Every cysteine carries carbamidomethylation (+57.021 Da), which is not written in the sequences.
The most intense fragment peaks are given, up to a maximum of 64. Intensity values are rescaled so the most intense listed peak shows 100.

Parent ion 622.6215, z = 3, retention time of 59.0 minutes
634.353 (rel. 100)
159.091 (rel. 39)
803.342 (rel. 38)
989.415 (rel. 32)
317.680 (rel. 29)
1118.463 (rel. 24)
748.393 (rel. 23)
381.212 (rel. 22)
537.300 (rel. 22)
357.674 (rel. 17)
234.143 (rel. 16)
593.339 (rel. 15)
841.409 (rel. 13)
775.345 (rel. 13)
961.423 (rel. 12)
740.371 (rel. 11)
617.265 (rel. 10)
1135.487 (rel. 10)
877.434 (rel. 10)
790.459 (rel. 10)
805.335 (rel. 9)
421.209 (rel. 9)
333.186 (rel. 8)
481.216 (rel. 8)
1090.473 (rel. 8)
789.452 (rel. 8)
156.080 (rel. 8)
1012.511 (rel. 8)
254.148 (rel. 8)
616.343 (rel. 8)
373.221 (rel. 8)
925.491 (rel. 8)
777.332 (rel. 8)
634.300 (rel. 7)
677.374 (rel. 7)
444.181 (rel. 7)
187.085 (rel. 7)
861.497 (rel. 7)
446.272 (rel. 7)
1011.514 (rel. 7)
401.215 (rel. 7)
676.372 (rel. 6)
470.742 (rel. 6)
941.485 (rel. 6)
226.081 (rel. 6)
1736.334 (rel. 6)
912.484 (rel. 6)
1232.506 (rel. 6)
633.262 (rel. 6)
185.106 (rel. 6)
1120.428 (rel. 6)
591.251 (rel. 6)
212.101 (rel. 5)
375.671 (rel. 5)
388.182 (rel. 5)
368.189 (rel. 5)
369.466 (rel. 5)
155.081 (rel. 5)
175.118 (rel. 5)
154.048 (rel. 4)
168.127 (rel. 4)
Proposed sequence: (+26.02)-DGDRFWWENPGVFSK, 0.30; or none of these, 0.70
Observed mass: 1864.843 Da
Fragment assignments: 634.353 y6, 159.091 immonium W, 803.342 b6, 989.415 b7, 317.680 y6^2, 1118.463 b8, 748.393 y7, 381.212 y3, 537.300 y5, 234.143 y2, 775.345 a6, 961.423 a7, 617.265 b5, 877.434 y8, 1090.473 a8, 254.148 PGV internal, 616.343 y6-H2O, 401.215 PGVF internal, 1232.506 b9, 212.101 NP internal, 368.189 NPGV internal, 155.081 PG internal

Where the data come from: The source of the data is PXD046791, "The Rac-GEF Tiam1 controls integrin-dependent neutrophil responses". Taxon: Mus musculus. The sample: material: neutrophils; treatment: fMLP; bait GST-Rac1-G15A; extract: GST-Rac1-G15A pull-down, high-pH reversed-phase fractions. The digest was prepared with trypsin. Which instrument and fragmentation? Orbitrap Fusion Lumos and HCD.